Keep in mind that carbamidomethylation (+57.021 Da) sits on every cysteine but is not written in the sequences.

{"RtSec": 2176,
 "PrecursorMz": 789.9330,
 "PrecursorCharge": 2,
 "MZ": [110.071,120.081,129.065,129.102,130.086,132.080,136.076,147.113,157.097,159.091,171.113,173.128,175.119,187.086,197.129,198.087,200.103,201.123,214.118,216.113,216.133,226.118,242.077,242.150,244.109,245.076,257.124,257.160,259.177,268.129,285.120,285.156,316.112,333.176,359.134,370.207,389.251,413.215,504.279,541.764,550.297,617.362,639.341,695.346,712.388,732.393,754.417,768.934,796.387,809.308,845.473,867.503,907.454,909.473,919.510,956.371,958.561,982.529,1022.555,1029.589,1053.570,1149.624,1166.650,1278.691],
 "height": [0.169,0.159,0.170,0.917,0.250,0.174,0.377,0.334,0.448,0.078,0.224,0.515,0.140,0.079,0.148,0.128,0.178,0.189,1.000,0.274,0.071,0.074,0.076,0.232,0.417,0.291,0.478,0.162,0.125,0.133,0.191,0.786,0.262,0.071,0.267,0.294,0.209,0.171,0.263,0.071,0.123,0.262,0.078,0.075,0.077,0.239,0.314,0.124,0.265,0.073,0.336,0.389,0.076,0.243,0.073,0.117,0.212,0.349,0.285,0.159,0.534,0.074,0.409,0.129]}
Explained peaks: [(147.113, "y1+"), (389.251, "y3+"), (504.279, "y4+"), (617.362, "y5+"), (754.417, "y6+"), (867.503, "y7+"), (982.529, "y8+"), (1053.570, "y9+"), (1166.650, "y10+"), (157.097, "b1+"), (214.118, "b2+"), (285.156, "b3+"), (413.215, "b4+"), (130.086, "y1-NH3+"), (1149.624, "y10-NH3+"), (639.341, "y11-NH3++"), (129.102, "a1+"), (257.160, "a3+"), (129.065, "internal-GA"), (200.103, "internal-AQ"), (242.150, "internal-QL"), (257.124, "internal-GAQ"), (370.207, "internal-GAQL"), (110.071, "Imm-H")]
Top hit: [+43.0058]-LGAQLADLHLDNKK, 99%
Mods: carbamylation on the N-terminus
Intensity explained: 54%
Bonds covered: 12 of 13
Neutral mass: 1577.851 Da
Order taken from the database: N12-K13

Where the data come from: The sample comes from Homo sapiens. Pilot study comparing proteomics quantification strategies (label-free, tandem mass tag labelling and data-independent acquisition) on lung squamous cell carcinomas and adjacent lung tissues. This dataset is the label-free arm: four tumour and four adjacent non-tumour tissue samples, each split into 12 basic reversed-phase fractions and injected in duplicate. Experimental condition: material: lung tissue; clinical group: lung squamous cell carcinoma tumor; method: label-free LC-MS/MS, Q Exactive, basic reversed-phase fractionation; fraction: bRPLC fraction 10. Protease for the digest: trypsin. MS/MS fragmentation: HCD.